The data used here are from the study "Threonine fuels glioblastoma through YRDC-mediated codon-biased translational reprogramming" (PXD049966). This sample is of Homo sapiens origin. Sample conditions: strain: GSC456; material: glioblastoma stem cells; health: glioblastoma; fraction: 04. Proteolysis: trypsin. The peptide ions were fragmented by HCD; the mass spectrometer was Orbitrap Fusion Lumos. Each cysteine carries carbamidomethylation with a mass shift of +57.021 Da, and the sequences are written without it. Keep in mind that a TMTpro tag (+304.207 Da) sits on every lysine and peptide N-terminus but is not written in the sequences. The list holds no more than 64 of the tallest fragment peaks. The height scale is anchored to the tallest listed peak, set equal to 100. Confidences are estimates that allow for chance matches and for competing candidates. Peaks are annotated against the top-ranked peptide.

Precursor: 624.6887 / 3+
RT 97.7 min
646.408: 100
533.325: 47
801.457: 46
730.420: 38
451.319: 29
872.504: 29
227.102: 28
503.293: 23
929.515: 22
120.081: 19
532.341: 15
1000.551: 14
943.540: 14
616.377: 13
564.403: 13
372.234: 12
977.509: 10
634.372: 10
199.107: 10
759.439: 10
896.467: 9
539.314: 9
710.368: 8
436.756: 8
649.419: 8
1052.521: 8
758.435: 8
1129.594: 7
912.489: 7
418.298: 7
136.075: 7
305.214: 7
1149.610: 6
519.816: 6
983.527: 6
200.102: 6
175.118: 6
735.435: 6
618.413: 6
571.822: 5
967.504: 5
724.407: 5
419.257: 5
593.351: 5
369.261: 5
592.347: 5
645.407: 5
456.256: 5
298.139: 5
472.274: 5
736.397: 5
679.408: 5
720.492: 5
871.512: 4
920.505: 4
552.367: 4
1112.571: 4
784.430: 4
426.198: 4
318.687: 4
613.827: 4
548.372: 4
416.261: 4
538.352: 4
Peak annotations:
175.118 → y1 +R
416.261 → y3 +QL
503.293 → y4 +S
616.377 → y5 +L
730.420 → y6 +N
801.457 → y7 +A
929.515 → y8 +Q
1000.551 → y9 +A
1129.594 → y10 +E
613.827 → y11 2+ +P
418.298 → b1 +I
533.325 → b2 +D
646.408 → b3 +L
872.504 → b5 +PE
943.540 → b6 +A
784.430 → y7-NH3
912.489 → y8-NH3
456.256 → y8-H2O 2+
983.527 → y9-NH3
1112.571 → y10-NH3
618.413 → a3
199.107 → PE-CO internal
200.102 → AQ internal
227.102 → PE internal
298.139 → PEA internal
426.198 → PEAQ internal
305.214 → tag ion
Match: IDLPEAQANLSQLR - almost certain
Mods: only the fixed ones | Precursor error: +0.3 ppm | Cleavages seen: 12 of 13 | From protein: Mitochondrial ribosome-associated GTPase 2 (MTG2, Q9H4K7) | Position in protein: 347-360 | Precursor neutral mass: 1871.044 Da | Residues whose order the peaks leave open: Q12-L13